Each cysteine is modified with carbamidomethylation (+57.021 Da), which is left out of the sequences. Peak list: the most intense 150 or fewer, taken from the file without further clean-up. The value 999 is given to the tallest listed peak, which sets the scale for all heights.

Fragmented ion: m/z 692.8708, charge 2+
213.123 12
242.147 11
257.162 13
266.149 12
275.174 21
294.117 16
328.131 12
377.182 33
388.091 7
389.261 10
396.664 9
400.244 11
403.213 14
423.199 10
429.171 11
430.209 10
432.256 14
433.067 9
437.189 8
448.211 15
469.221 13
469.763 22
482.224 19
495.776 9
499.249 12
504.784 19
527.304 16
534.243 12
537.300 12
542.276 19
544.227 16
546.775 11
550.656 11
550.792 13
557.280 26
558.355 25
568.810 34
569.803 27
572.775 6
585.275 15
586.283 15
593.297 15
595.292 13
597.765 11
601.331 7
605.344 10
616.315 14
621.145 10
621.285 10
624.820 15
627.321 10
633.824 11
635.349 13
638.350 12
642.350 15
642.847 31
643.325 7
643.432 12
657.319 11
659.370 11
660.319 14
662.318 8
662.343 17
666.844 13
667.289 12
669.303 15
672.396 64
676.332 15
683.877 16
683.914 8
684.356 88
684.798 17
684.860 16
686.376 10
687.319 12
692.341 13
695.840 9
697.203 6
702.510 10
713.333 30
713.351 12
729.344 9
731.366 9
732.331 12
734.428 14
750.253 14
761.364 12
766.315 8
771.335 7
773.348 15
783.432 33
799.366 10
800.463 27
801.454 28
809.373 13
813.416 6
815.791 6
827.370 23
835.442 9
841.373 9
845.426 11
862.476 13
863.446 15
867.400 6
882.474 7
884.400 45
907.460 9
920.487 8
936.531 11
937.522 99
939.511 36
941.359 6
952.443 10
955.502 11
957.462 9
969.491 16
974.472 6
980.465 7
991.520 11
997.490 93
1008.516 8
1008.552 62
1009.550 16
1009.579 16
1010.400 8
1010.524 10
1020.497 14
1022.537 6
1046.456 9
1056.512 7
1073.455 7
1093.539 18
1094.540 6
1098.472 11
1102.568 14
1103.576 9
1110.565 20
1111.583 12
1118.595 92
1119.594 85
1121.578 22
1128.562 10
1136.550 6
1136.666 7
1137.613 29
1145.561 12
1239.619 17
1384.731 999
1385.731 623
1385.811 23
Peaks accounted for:
275.174	y2+
558.355	y5+
672.396	y6+
800.463	y7+
937.522	y8+
1008.552	y9+
504.784	y9++
568.810	y10++
642.350	y11++
377.182	b3+
448.211	b4+
585.275	b5+
713.333	b6+
827.370	b7+
884.400	b8+
997.490	b9+
499.249	b9++
1110.565	b10+
257.162	y2-H2O+
783.432	y7-NH3+
920.487	y8-NH3+
991.520	y9-NH3+
633.824	y11-NH3++
430.209	b4-H2O+
809.373	b7-H2O+
980.465	b9-NH3+
1093.539	b10-NH3+
546.775	b10-H2O++
557.280	a5+
969.491	a9+
683.877	prec-H2O++
684.356	prec-NH3++
1384.731	prec+
437.189	int(HQNG)
684.860	prec-NH3++ isotope
1009.550	y9+ isotope
1094.540	b10-NH3+ isotope
1385.731	prec+ isotope
Likeliest peptide: TFQAHQNGLLQK
Match probability: 0.99
Mods: none; Chemical formula: C61H97N19O18; Mass error: +0.8 ppm; Matched intensity: 63%; Cleavages seen: 10 of 11; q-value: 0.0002; Protein: Thioredoxin reductase 3 (Txnrd3, Q99MD6); Taxon: Mus musculus; Neutral mass: 1383.727 Da; Residues the ladder does not order: Q11-K12

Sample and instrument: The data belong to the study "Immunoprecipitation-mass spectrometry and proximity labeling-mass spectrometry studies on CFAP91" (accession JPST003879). Sampled organism(s): Mus musculus. Conditions of this sample: method: nanoLC-MS/MS, timsTOF Pro. Proteolytic enzyme: trypsin.